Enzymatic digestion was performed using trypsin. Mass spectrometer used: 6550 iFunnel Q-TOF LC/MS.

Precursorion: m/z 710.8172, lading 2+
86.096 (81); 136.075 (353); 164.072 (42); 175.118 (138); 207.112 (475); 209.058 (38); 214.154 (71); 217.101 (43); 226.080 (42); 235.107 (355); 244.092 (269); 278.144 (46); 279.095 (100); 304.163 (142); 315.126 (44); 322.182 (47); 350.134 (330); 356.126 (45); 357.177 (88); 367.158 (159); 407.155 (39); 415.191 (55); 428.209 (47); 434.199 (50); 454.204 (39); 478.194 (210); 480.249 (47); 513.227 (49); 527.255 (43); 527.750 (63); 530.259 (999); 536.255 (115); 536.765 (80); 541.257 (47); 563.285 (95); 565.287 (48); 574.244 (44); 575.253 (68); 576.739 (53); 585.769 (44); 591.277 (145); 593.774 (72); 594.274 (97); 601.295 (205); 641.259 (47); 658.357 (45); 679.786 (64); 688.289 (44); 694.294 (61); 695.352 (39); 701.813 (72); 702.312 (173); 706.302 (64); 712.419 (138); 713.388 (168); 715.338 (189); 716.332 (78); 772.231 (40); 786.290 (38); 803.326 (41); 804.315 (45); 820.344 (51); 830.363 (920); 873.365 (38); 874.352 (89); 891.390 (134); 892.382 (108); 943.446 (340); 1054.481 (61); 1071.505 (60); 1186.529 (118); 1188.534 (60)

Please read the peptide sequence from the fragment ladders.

The precursor m/z of 710.8172 at charge 2+ translates to a neutral mass of 1419.620 Da.

Take water plus a proton (19.018) as the start and read the y series from the C-terminus:
y1 175.118: +156.100 = R
y2 304.163: +129.045 = E
y4 530.259: +226.096 = a mass that would fit E + P
y5 601.295: +71.036 = A
y6 715.338: +114.043 = N
y7 830.363: +115.025 = D
y8 943.446: +113.083 = L/I
y9 1071.505: +128.059 = Q
y10 1186.529: +115.024 = D
What remains between the final y ion and the whole peptide (MH+)? 234.10 = a mass that would fit A + Y, or F + S, or H + P

b series, read from the N-terminus, starting from a proton (1.007):
b2 235.107: +234.100 = a mass that would fit A + Y, or F + S, or H + P
b3 350.134: +115.027 = D
b4 478.194: +128.060 = Q
b5 591.277: +113.083 = L/I
b6 706.302: +115.025 = D
b7 820.344: +114.042 = N
b8 891.390: +71.046 = A

So far the sequence reads [gap 234.100]DQLDNA[gap 226.096]ER, with masses in place of the unread parts. L is written for L/I.

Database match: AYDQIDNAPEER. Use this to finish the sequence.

234.100 = AY (calculated 234.100)
226.096 = PE (calculated 226.095)
Whole peptide: calculated 1419.627 Da, measured 1419.620.

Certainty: 99%
Annotated peaks: 175.118 -> y1, 304.163 -> y2, 530.259 -> y4, 601.295 -> y5, 715.338 -> y6, 830.363 -> y7, 943.446 -> y8, 1071.505 -> y9, 536.255 -> y9^2+, 1186.529 -> y10, 593.774 -> y10^2+, 235.107 -> b2, 350.134 -> b3, 478.194 -> b4, 591.277 -> b5, 706.302 -> b6, 820.344 -> b7, 891.390 -> b8, 415.191 -> y3-18, 513.227 -> y4-17, 1054.481 -> y9-17, 527.255 -> y9-18^2+, 527.750 -> y9-17^2+, 217.101 -> b2-18, 574.244 -> b5-17, 688.289 -> b6-18, 803.326 -> b7-17, 873.365 -> b8-18, 874.352 -> b8-17, 207.112 -> a2, 563.285 -> a5, 701.813 -> prec-18^2+, 702.312 -> prec-17^2+, 244.092 -> DQ internal, 279.095 -> YD internal, 357.177 -> DQI internal, 407.155 -> YDQ internal, 86.096 -> imm L/I, 136.075 -> imm Y, 594.274 -> y10^2+ 13C